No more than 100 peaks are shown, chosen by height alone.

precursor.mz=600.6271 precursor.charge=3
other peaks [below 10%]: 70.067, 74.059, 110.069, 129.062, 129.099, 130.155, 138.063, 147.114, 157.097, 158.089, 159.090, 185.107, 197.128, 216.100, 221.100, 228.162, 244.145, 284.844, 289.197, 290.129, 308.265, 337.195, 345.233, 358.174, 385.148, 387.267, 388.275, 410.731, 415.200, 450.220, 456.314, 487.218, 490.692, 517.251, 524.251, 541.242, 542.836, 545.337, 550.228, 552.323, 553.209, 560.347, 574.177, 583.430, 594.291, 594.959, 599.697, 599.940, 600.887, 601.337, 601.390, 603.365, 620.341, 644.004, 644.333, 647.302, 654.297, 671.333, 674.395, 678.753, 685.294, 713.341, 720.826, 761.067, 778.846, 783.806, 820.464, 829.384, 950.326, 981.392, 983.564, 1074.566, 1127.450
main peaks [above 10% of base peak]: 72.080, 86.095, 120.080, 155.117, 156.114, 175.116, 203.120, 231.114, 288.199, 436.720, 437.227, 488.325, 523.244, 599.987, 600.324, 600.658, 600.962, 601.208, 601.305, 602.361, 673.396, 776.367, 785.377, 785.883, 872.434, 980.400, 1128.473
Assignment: VMLYHQGC(+47.98)FAGGTVLR - 0.90
Mods: trioxidation on C8; Monoisotopic mass: 1798.8495 Da; Backbone bonds with an ion: 12 of 15; Order taken from the database: V1-M2, L3-Y4, Q6-G7
Fragment matches: 175.116 = y_1, 288.199 = y_2, 387.267 = y_3, 488.325 = y_4, 545.337 = y_5, 602.361 = y_6, 673.396 = y_7, 337.195 = y_7 2+, 820.464 = y_8, 410.731 = y_8 2+, 647.302 = y_12 2+, 785.377 = y_14 2+, 231.114 = b_2, 644.333 = b_5, 829.384 = b_7, 415.200 = b_7 2+, 980.400 = b_8, 490.692 = b_8 2+, 1127.450 = b_9, 158.089 = y_1-NH3, 776.367 = y_14-H2O 2+, 203.120 = a_2, 594.959 = parent-NH3 3+, 72.080 = imm. V, 74.059 = imm. T, 86.095 = imm. L/I, 110.069 = imm. H, 120.080 = imm. F, 603.365 = y_6 M+1, 674.395 = y_7 M+1, 785.883 = y_14 2+ M+1

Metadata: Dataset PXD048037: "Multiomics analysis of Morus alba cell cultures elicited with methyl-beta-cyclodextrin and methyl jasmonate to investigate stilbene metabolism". Sample organism: Morus alba. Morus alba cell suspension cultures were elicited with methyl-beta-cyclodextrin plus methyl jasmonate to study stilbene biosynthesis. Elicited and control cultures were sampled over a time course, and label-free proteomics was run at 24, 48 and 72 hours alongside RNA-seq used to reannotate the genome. Experimental condition: material: suspension culture cells; extract: total protein, phenol extraction, tryptic digest; time: 72 h. The protease here was trypsin. Fragment spectra were generated by CID and measured on 6550 iFunnel Q-TOF LC/MS.